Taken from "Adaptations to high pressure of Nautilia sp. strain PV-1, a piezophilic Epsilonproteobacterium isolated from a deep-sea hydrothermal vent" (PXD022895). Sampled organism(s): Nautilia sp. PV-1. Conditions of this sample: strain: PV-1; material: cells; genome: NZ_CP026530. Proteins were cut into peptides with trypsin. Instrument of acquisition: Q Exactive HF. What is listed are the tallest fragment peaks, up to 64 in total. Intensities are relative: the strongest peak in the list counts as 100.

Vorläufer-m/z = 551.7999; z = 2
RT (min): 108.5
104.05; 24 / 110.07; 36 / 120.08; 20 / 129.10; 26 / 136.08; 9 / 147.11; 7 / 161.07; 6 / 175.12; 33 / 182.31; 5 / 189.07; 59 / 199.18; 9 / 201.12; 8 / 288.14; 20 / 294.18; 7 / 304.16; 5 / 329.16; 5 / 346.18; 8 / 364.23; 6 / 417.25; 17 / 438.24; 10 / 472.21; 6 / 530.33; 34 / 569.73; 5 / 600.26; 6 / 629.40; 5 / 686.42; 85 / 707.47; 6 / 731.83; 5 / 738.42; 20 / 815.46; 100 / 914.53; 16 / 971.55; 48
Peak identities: {"175.12": "y1 +R", "304.16": "y2 +E", "417.25": "y3 +L", "530.33": "y4 +L", "629.40": "y5 +V", "686.42": "y6 +G", "815.46": "y7 +E", "914.53": "y8 +V", "971.55": "y9 +G", "189.07": "b2 +MG", "288.14": "b3 +V", "161.07": "a2", "104.05": "immonium M"}
Peptide: MGVEGVLLER, probability 0.99
Modifications: none
Formula: C47H83N13O15S
Theoretical neutral mass: 1101.5852 Da
Explained intensity: 69%
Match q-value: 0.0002
Observed mass: 1101.585 Da